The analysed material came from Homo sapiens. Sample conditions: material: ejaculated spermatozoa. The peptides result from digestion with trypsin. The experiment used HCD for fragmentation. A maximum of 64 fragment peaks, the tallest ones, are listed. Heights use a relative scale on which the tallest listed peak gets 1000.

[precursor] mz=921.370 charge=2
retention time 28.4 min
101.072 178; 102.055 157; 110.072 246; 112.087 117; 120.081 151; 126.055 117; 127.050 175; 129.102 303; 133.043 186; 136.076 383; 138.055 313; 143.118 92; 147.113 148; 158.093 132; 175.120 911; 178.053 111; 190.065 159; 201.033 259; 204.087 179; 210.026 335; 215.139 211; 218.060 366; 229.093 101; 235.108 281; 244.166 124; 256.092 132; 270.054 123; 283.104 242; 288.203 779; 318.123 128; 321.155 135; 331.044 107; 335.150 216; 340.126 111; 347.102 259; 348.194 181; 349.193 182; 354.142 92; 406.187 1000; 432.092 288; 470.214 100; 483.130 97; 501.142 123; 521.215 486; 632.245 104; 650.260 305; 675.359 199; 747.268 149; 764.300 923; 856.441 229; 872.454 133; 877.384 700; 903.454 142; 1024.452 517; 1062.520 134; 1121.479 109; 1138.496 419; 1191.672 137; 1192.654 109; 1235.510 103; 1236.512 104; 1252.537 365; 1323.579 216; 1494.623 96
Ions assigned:
ion	m/z
y1+ +R	175.120
y2+ +C[Carbamidomethyl]	335.150
y3+ +A	406.187
y4+ +D	521.215
y5+ +E	650.260
y6+ +N	764.300
y7+ +L	877.384
y8+ +F	1024.452
y9+ +N	1138.496
y10+ +N	1252.537
y11+ +A	1323.579
b2+ +GC[Carbamidomethyl]	218.060
b3+ +E	347.102
y1-NH3+	158.093
y2-NH3+	318.123
y5-H2O+	632.245
y6-NH3+	747.268
y9-NH3+	1121.479
y10-NH3+	1235.510
b5-NH3+	501.142
a2+	190.065
NN internal	229.093
Imm-E	102.055
Imm-R-NH3	112.087
Imm-F	120.081
Imm-C(cam)	133.043
y10-NH3+ isotope	1236.512
Best hit: GC[Carbamidomethyl]EGNANNFLNEDAC[Carbamidomethyl]R with an M+1 precursor
Estimated confidence: 0.90
Competing matches: none found
Modifications: carbamidomethylation on C2 and carbamidomethylation on C15
Formula: C71H109N25O29S2
Backbone bonds with an ion: 13 of 15
Source protein: WAP four-disulfide core domain protein 8 (WFDC8, Q8IUA0)
Protein positions: 127-142
Order taken from the database: G1-C2, G4-N5